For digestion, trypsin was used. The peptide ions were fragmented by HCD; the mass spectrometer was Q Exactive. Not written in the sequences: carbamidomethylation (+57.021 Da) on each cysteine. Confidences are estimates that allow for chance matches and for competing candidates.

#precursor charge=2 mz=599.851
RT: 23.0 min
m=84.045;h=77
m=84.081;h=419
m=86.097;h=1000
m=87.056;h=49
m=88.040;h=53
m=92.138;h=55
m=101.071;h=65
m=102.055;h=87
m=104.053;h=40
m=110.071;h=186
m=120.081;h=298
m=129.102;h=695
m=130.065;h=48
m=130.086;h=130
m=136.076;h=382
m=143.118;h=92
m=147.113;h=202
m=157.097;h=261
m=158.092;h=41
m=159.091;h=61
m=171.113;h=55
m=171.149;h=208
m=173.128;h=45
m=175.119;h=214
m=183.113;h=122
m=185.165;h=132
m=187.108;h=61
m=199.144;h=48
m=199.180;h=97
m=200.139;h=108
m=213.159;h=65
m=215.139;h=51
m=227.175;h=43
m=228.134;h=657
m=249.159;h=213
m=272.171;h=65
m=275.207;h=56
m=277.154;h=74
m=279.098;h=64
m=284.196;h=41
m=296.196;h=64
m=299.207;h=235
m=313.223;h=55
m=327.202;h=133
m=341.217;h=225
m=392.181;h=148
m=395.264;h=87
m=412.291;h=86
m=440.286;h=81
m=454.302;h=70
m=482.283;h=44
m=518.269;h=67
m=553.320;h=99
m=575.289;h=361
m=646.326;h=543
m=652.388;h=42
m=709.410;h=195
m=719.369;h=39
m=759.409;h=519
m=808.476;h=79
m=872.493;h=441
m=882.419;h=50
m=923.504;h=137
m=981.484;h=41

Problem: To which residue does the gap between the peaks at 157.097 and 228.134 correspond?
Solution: The gap equals 71.037 and corresponds to alanine (A), which has a residue mass of 71.037.

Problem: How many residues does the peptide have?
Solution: Length: 13 residues.

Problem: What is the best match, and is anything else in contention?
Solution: {"VGAVLLAGGQGTR": "confident, 99%"}

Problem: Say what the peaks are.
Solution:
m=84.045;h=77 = imm(Q-NH3)
m=84.081;h=419 = ?
m=86.097;h=1000 = imm(L/I)
m=87.056;h=49 = ?
m=88.040;h=53 = ?
m=92.138;h=55 = ?
m=101.071;h=65 = imm(Q)
m=102.055;h=87 = ?
m=104.053;h=40 = ?
m=110.071;h=186 = ?
m=120.081;h=298 = ?
m=129.102;h=695 = a(2)
m=130.065;h=48 = ?
m=130.086;h=130 = ?
m=136.076;h=382 = ?
m=143.118;h=92 = internal AV-CO
m=147.113;h=202 = ?
m=157.097;h=261 = b(2)
m=158.092;h=41 = y(1)-NH3
m=159.091;h=61 = ?
m=171.113;h=55 = internal AV
m=171.149;h=208 = ?
m=173.128;h=45 = ?
m=175.119;h=214 = y(1)
m=183.113;h=122 = ?
m=185.165;h=132 = internal VL-CO
m=187.108;h=61 = ?
m=199.144;h=48 = ?
m=199.180;h=97 = internal LL-CO
m=200.139;h=108 = a(3)
m=213.159;h=65 = internal VL
m=215.139;h=51 = ?
m=227.175;h=43 = internal LL
m=228.134;h=657 = b(3)
m=249.159;h=213 = ?
m=272.171;h=65 = ?
m=275.207;h=56 = ?
m=277.154;h=74 = ?
m=279.098;h=64 = ?
m=284.196;h=41 = internal AVL
m=296.196;h=64 = ?
m=299.207;h=235 = a(4)
m=313.223;h=55 = ?
m=327.202;h=133 = b(4)
m=341.217;h=225 = internal GAVL
m=392.181;h=148 = ?
m=395.264;h=87 = ?
m=412.291;h=86 = a(5)
m=440.286;h=81 = b(5)
m=454.302;h=70 = ?
m=482.283;h=44 = ?
m=518.269;h=67 = y(5)
m=553.320;h=99 = ?
m=575.289;h=361 = y(6)
m=646.326;h=543 = y(7)
m=652.388;h=42 = ?
m=709.410;h=195 = ?
m=719.369;h=39 = ?
m=759.409;h=519 = y(8)
m=808.476;h=79 = ?
m=872.493;h=441 = y(9)
m=882.419;h=50 = ?
m=923.504;h=137 = ?
m=981.484;h=41 = ?

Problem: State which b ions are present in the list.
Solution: b2, b3, b4 and b5.

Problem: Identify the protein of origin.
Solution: UTP--glucose-1-phosphate uridylyltransferase (ROSINTL182_08623, C7GFB8), residues 89 to 101 (other genes whose proteins hold it: 1).

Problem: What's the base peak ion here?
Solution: That's imm(L/I) at m/z 86.097, in other words the immonium ion of leucine or isoleucine.